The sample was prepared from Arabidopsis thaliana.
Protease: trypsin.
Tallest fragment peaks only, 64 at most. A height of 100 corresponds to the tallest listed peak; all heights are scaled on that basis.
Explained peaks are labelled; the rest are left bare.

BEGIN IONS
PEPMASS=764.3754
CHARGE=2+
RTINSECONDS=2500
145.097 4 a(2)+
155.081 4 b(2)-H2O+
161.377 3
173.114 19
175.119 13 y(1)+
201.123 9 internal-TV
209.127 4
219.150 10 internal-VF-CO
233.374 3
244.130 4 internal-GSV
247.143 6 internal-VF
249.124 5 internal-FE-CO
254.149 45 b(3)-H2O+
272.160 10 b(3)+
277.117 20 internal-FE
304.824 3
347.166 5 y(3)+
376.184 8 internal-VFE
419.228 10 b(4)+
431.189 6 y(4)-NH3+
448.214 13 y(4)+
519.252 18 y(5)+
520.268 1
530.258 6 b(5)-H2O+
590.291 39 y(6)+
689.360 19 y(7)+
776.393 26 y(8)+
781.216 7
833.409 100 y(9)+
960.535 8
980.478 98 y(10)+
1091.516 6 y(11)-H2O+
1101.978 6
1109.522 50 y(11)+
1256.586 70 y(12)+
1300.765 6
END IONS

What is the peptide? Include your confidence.
ATVFEFGSVAATGDR [firm, 99%]

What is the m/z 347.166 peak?
m/z 347.166 represents y(3)+, namely the last 3 residues (GDR), charge 1+.

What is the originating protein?
(thale cress) hypothetical protein (AT9943_LOCUS14073, A0A7G2EYR4), residues 441 to 455 (other genes whose proteins hold it: 2).

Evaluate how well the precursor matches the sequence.
The calculated m/z is 764.3755, so the error is -0.2 ppm.